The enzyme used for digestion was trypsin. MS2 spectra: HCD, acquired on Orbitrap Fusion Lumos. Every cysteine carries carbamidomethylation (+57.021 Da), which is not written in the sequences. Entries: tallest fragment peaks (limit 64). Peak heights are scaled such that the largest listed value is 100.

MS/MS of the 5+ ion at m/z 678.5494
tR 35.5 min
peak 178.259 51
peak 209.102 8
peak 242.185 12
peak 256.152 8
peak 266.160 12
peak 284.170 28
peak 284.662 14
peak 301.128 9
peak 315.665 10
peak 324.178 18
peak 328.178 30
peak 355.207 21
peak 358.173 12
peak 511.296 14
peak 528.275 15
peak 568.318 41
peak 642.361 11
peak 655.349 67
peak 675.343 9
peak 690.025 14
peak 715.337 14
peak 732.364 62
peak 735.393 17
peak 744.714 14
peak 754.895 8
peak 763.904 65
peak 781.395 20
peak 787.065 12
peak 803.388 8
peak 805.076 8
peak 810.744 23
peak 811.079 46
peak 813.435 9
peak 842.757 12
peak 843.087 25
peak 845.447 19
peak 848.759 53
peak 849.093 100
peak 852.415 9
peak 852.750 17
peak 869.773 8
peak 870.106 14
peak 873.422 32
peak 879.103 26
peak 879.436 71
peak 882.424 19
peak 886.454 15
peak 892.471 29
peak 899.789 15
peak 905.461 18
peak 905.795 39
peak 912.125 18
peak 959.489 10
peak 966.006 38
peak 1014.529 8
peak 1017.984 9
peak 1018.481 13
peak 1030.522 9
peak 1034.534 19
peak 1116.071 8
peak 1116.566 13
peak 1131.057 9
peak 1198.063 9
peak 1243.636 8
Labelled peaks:
284.170 y2 +HK
355.207 y3 +A
511.296 y5 +GV
256.152 y5 2+
568.318 y6 +G
284.662 y6 2+
655.349 y7 +S
328.178 y7 2+
1014.529 y10 +PYV
642.361 y12 2+ +LR
735.393 y14 2+ +DA
763.904 y15 2+ +G
813.435 y16 2+ +V
892.471 y18 2+ +GT
966.006 y19 2+ +F
1034.534 y20 2+ +H
690.025 y20 3+
1116.071 y21 2+ +Y
787.065 y22 3+ +Q
810.744 y23 3+ +A
848.759 y24 3+ +N
886.454 y25 3+ +L
905.461 y26 3+ +G
242.185 b2 +IK
528.275 b5 +GDN
675.343 b6 +F
732.364 b7 +G
845.447 b8 +L
959.489 b9 +N
1030.522 b10 +A
803.388 b14 2+
882.424 b16 2+ +GT
1017.984 b19 2+ +VGD
879.103 b24 3+
912.125 b25 3+ +V
266.160 y2-H2O
754.895 y15-H2O 2+
715.337 b7-NH3
358.173 b7-NH3 2+
873.422 b16-H2O 2+
209.102 int(AH)
301.128 int(YH)
811.079 y23 3+ M+1
849.093 y24 3+ M+1
879.436 b24 3+ M+1
905.795 y26 3+ M+1
1018.481 b19 2+ M+1
1116.566 y21 2+ M+1
First choice: IKGDNFGLNAQYHFGTVGDALRPYVSGGVAHK, 99%
Mods: none; Formula: C153H230N44O44; Calculated mass: 3387.7113 Da; Error: -0.2 ppm; Share of listed intensity explained: 82%; Bonds covered: 23 of 31; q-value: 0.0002; Order not fixed by the main ion series: I1-K2, G3-N5, G15-T16, L21-R22, P23-Y24, G28-V29, H31-K32